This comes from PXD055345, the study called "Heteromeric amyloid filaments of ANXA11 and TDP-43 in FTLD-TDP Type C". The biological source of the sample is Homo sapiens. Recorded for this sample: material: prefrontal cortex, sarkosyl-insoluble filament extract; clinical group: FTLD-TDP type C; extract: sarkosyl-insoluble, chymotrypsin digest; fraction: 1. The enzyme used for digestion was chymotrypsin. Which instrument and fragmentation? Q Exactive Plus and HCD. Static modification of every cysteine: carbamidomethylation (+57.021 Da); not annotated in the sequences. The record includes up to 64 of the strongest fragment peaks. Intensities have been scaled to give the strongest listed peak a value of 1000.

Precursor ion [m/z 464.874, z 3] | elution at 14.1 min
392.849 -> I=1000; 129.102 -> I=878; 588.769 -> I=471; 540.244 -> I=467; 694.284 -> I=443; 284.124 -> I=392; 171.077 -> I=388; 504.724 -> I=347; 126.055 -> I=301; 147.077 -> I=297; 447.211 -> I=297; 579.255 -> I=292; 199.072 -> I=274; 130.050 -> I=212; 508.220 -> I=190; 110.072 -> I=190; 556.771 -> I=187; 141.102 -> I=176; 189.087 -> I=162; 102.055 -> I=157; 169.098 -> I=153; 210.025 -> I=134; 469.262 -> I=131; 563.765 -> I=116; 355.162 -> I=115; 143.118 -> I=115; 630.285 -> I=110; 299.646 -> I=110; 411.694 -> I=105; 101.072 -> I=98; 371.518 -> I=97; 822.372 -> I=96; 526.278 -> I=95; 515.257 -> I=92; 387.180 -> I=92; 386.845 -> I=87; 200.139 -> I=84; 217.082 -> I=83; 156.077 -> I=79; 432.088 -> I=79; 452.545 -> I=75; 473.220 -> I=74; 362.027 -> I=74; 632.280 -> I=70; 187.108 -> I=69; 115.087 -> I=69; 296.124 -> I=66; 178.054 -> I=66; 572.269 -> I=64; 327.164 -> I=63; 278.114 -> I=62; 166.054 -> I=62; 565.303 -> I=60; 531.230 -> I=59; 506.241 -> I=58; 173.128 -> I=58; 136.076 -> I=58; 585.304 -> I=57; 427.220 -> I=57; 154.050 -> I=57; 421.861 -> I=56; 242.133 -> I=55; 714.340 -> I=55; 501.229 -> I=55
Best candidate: ESPADAKDAARDM(ox), 99%
Molecular formula: C54H89N17O24S
Backbone bonds with an ion: 11 of 12
Observed mass: 1391.600 Da
Assigned peaks: 166.054 y1 +M(ox) | 508.220 y4 +ARD | 579.255 y5 +A | 694.284 y6 +D | 822.372 y7 +K | 411.694 y7²⁺ | 447.211 y8²⁺ +A | 504.724 y9²⁺ +D | 540.244 y10²⁺ +A | 588.769 y11²⁺ +P | 392.849 y11³⁺ | 632.280 y12²⁺ +S | 421.861 y12³⁺ | 217.082 b2 +ES | 556.771 b11²⁺ | 515.257 y5-CH4SO | 630.285 y6-CH4SO | 199.072 b2-H2O | 296.124 b3-H2O | 102.055 a1 | 189.087 a2 | 284.124 int(PAD) | 355.162 int(PADA)